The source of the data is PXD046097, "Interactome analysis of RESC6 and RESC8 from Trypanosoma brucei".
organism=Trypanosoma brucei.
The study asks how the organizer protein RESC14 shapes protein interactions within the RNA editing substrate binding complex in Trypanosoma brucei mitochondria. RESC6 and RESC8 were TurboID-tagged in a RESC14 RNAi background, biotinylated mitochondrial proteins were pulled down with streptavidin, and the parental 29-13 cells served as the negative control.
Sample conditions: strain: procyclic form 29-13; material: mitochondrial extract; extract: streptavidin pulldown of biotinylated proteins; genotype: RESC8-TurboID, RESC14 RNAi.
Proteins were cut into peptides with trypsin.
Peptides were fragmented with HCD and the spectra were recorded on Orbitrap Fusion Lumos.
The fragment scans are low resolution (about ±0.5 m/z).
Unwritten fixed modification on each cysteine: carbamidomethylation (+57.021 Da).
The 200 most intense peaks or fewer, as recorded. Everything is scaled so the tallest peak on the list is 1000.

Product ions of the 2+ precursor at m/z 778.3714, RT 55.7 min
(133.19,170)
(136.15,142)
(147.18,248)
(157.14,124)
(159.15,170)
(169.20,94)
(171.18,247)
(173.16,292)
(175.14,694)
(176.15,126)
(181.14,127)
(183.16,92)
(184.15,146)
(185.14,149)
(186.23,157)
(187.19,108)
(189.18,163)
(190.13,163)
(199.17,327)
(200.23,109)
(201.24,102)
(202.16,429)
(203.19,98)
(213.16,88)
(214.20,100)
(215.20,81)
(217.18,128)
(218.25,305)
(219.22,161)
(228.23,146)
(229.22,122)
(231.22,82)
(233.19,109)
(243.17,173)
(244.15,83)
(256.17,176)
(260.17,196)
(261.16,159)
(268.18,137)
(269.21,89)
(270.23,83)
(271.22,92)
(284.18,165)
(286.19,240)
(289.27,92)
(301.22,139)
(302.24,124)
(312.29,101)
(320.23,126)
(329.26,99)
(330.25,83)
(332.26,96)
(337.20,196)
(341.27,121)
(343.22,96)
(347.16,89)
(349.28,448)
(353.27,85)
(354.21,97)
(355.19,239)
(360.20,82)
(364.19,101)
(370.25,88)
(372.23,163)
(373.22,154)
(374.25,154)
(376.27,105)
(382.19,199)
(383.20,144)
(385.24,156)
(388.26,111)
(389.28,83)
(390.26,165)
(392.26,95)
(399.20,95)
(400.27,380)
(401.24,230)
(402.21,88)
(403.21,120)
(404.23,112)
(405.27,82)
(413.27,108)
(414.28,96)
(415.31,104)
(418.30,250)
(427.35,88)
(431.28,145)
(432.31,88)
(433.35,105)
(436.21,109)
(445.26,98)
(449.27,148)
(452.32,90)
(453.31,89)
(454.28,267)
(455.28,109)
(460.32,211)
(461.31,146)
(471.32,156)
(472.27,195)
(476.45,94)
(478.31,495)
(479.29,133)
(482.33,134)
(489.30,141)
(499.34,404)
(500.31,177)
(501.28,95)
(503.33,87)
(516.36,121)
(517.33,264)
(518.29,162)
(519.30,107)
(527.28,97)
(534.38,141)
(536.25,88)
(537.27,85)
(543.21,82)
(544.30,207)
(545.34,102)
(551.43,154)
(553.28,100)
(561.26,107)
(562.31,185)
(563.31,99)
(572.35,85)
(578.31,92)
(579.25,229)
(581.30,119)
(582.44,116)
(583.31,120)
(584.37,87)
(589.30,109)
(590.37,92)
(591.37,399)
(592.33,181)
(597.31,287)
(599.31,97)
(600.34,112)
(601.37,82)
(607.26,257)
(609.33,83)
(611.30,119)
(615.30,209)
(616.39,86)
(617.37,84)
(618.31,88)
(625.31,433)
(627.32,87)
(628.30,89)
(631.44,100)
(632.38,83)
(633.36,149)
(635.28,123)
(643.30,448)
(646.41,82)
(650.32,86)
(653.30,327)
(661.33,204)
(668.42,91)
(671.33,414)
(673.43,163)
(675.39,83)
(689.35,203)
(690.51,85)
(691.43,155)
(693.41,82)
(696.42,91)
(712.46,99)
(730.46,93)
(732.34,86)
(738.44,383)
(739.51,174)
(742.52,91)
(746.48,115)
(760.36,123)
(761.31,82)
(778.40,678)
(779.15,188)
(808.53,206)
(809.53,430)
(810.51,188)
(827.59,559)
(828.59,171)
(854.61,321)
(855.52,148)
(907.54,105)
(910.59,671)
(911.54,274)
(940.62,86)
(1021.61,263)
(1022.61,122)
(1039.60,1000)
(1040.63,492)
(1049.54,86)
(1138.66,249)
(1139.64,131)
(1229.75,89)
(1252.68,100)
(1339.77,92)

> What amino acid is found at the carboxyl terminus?
K = lysine.

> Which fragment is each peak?
147.18 y1+ +K, 218.25 y2+ +A, 349.28 y3+ +M, 478.31 y4+ +E, 591.37 y5+ +I, 738.44 y6+ +F, 809.53 y7+ +A, 910.59 y8+ +T, 1039.60 y9+ +E, 1138.66 y10+ +V, 1252.68 y11+ +N, 1339.77 y12+ +S, 217.18 b2+ +ES, 418.30 b4+ +SN, 517.33 b5+ +V, 646.41 b6+ +E, 332.26 y3-NH3+, 460.32 y4-H2O+, 199.17 b2-H2O+, 286.19 b3-H2O+, 400.27 b4-H2O+, 499.34 b5-H2O+, 628.30 b6-H2O+, 189.18 a2+, 390.26 a4+, 489.30 a5+, 618.31 a6+, 479.29 y4+ iso1, 592.33 y5+ iso1, 739.51 y6+ iso1, 810.51 y7+ iso1, 911.54 y8+ iso1, 1040.63 y9+ iso1, 1139.64 y10+ iso1

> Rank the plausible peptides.
ESSNVETAFIEMAK [0.99]

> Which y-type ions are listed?
y1, y2, y3, y4, y5, y6, y7, y8, y9, y10, y11 and y12.